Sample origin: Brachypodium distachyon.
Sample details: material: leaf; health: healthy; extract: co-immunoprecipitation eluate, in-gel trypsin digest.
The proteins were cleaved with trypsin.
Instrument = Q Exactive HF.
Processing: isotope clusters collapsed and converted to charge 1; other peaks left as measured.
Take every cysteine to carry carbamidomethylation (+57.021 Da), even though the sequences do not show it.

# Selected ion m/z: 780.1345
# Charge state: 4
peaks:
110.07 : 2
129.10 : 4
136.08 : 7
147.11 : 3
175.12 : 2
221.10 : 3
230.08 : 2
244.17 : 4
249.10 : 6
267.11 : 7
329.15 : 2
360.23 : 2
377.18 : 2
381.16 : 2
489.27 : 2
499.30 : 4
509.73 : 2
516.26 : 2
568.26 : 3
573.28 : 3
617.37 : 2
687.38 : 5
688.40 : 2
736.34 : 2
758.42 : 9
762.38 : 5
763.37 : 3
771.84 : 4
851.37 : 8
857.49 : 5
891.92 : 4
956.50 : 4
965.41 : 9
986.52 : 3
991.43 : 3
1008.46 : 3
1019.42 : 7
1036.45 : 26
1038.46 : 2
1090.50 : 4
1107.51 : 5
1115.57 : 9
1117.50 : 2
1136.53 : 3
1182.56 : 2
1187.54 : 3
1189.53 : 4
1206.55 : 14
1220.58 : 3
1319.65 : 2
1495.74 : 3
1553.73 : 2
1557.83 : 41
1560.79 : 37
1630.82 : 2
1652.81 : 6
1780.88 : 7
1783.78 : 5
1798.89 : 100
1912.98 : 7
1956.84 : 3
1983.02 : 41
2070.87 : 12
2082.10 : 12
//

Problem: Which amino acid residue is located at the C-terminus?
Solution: Residue: lysine (K).

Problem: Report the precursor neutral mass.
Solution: The neutral mass is 3116.509 Da, from (m/z − 1.00728) × 4.

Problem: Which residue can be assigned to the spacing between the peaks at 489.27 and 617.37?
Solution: The gap is 128.10, which matches lysine (K), residue mass 128.09.

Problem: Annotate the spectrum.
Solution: 129.10 y1-H2O, 136.08 immonium Y, 147.11 y1, 230.08 int. DN, 360.23 y3, 489.27 y4, 509.73 b11-H2O^2, 516.26 b6, 568.26 b12^2, 573.28 b7, 617.37 y5, 688.40 y6, 736.34 b8, 851.37 b9, 956.50 y18^2, 965.41 b10, 1008.46 a11, 1019.42 b11-NH3, 1036.45 b11, 1117.50 b12-H2O, 1189.53 b13-NH3, 1206.55 b13, 1319.65 b14, 1630.82 y15, 1780.88 y17-H2O, 1798.89 y17, 1983.02 y19, 2082.10 y20

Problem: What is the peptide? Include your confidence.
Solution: GRGGSTGYDNAVALPAGGRGDEEELAKENVK, 99%

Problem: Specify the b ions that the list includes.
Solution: b6, b7, b8, b9, b10, b11, b12, b13 and b14.

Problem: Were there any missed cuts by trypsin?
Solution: The count is 3, after R2, R19 and K27.